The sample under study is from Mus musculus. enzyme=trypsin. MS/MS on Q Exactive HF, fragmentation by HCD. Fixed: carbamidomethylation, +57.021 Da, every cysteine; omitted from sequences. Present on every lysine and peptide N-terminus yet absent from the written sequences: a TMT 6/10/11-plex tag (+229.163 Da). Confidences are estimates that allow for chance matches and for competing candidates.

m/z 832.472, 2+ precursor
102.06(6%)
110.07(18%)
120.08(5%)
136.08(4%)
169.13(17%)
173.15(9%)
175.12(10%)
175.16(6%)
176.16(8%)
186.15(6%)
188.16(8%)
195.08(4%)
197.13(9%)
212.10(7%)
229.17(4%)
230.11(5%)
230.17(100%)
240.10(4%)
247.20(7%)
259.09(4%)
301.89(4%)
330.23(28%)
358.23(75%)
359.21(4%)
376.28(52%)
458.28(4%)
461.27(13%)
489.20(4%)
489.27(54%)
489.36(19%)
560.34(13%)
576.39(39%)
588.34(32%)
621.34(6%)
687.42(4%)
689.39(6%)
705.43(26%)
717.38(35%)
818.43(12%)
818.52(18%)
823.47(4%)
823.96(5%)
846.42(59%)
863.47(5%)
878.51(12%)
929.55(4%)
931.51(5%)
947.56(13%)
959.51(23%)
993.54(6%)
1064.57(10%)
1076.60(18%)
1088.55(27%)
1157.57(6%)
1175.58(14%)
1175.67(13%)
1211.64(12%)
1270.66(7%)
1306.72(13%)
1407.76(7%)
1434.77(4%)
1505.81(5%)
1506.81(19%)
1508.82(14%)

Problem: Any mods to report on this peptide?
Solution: No modification to report.

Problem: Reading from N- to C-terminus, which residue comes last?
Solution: Lysine (K)

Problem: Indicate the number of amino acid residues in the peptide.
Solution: Length: 10 residues.

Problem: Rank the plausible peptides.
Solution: QMVEEIESLK (99%)

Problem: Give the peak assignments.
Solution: y1 at 376.28, y2 at 489.36, y3 at 576.39, y4 at 705.43, y5 at 818.52, y6 at 947.56, y7 at 1076.60, y8 at 1175.67, y9 at 1306.72, b1 at 358.23, b2 at 489.27, b3 at 588.34, b4 at 717.38, b5 at 846.42, b6 at 959.51, b7 at 1088.55, b8 at 1175.58, y4-H2O at 687.42, y6-H2O at 929.55, b8-H2O at 1157.57, b9-H2O at 1270.66, a1 at 330.23, a2 at 461.27, a3 at 560.34, a4 at 689.39, a5 at 818.43, a6 at 931.51, prec-H2O++ at 823.47, prec-NH3++ at 823.96, EE internal at 259.09, MVEE internal at 489.20, imm E at 102.06, intact tag at 230.17

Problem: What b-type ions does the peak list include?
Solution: b1, b2, b3, b4, b5, b6, b7 and b8.

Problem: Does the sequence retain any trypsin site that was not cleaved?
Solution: No.